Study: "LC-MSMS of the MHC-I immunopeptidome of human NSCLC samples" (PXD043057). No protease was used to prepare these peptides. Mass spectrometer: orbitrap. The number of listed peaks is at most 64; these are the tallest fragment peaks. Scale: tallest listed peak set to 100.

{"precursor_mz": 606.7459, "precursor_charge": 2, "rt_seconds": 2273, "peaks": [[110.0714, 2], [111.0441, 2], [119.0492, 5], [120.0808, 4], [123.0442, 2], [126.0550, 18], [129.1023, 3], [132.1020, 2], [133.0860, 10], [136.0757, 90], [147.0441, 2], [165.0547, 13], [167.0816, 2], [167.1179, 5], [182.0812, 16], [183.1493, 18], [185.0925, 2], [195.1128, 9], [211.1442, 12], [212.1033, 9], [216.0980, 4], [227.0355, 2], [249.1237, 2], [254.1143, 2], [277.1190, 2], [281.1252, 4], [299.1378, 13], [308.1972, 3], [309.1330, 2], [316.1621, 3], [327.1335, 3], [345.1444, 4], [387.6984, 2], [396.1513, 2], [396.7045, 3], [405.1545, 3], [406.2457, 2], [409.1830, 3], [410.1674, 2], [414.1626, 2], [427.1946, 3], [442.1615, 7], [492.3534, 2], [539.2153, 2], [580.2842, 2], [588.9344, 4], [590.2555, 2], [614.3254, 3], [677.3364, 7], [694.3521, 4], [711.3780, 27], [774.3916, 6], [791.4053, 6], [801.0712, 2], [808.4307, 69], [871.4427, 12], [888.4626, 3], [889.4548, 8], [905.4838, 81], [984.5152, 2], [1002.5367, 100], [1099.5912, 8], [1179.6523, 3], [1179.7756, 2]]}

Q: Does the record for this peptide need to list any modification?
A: No.

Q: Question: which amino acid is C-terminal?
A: Tyrosine [Y].

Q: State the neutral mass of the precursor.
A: (m/z − 1.00728) × 2 = 1211.477 Da.

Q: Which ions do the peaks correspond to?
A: 182.0812 y1, 345.1444 y2, 327.1335 b2, 442.1615 b3, 539.2153 b4, 299.1378 a2, 414.1626 a3, 427.1946 internal-PNSQ, 590.2555 internal-PNSQY, 136.0757 imm. Y

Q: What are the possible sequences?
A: YYDPNSQYY
Posterior probability: 99%
Runners-up: none
Probably co-isolated: LPPPPPPRGGDL, 2+, precursor 606.84. Ions: 132.1020 y1, 211.1442 b2, 308.1972 b3, 614.3254 y6, 711.3780 y7, 808.4307 y8, 905.4838 y9, 1002.5367 y10, 1099.5912 y11